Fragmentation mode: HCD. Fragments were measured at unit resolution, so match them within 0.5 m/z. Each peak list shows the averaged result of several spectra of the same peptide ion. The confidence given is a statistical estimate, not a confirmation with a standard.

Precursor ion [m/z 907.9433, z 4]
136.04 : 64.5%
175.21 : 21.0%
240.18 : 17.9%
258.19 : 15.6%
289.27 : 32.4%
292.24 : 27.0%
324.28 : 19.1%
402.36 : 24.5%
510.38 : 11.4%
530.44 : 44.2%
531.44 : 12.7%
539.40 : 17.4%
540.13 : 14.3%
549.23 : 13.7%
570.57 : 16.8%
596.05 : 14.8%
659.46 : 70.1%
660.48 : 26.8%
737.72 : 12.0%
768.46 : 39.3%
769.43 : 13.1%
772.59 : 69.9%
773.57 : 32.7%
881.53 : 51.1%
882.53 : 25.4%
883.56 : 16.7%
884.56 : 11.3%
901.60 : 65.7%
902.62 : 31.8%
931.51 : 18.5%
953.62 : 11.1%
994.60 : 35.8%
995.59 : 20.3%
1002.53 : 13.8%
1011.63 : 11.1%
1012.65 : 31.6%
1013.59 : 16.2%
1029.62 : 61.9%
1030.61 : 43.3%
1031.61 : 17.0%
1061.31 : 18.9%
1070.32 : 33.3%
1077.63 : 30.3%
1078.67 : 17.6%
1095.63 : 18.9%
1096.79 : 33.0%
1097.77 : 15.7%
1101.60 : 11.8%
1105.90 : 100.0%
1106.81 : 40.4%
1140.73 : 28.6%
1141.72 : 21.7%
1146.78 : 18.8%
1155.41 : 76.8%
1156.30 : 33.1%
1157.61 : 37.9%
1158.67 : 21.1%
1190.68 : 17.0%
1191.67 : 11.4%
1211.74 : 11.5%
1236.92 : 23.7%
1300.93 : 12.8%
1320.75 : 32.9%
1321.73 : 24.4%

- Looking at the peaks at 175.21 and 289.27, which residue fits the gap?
  gap=114.06; residue=asparagine (N); residue mass=114.04

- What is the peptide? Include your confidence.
  VSHADEEILTLATDGFHSSQAVYQQEIEQLNR
Match confidence: confident

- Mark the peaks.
  175.21 -> y1, 289.27 -> y2, 402.36 -> y3, 530.44 -> y4, 659.46 -> y5, 772.59 -> y6, 901.60 -> y7, 1029.62 -> y8, 1157.61 -> y9, 1320.75 -> y10, 324.28 -> b3, 510.38 -> b5, 768.46 -> b7, 881.53 -> b8, 994.60 -> b9, 1095.63 -> b10, 1070.32 -> b20++, 1105.90 -> b21++, 737.72 -> b21+++, 1155.41 -> b22++, 1236.92 -> b23++, 1300.93 -> b24++, 1011.63 -> y8-H2O, 1012.65 -> y8-NH3, 1140.73 -> y9-NH3, 1077.63 -> b10-H2O, 1190.68 -> b11-H2O, 1061.31 -> b20-H2O++, 136.04 -> Y immonium, 531.44 -> y4 isotope, 660.48 -> y5 isotope, 769.43 -> b7 isotope, 773.57 -> y6 isotope, 882.53 -> b8 isotope, 902.62 -> y7 isotope, 995.59 -> b9 isotope, 1013.59 -> y8-NH3 isotope, 1030.61 -> y8 isotope, 1078.67 -> b10-H2O isotope, 1141.72 -> y9-NH3 isotope, 1158.67 -> y9 isotope, 1191.67 -> b11-H2O isotope, 1321.73 -> y10 isotope

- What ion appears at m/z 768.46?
  Peak m/z 768.46 -> b7: the first 7 residues (VSHADEE), charge 1+.

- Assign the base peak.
  Peak at m/z 1105.90, assigned b21++: the first 21 residues (VSHADEEILTLATDGFHSSQA), charge 2+.